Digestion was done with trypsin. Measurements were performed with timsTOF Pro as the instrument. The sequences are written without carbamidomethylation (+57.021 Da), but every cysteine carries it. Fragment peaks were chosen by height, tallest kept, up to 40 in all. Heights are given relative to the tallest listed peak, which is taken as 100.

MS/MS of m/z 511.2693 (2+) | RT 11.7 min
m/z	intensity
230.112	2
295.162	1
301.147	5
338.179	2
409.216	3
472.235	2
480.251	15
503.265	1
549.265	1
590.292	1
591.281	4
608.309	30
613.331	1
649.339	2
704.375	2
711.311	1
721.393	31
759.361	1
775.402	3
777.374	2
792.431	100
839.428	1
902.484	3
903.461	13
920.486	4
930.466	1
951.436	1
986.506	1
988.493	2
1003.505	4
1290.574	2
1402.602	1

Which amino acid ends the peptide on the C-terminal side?
Arginine, written R.

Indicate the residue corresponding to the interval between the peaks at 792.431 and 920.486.
Here the gap is 128.055, a match for glutamine (Q) with its residue mass of 128.059.

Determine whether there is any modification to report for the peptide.
None to report.

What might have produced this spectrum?
TQALQAAYR (almost certain)

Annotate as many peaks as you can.
792.431 y7, 721.393 y6, 608.309 y5, 480.251 y4, 903.461 y8-NH3, 301.147 b3, 920.486 y8, 591.281 y5-NH3, 409.216 y3, 775.402 y7-NH3, 338.179 y2, 230.112 b2, 613.331 b6

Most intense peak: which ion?
m/z 792.431 is identified as y7, representing the last 7 residues (ALQAAYR), charge 1+.

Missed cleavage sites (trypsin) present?
No.

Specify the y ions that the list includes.
y2, y3, y4, y5, y6, y7 and y8.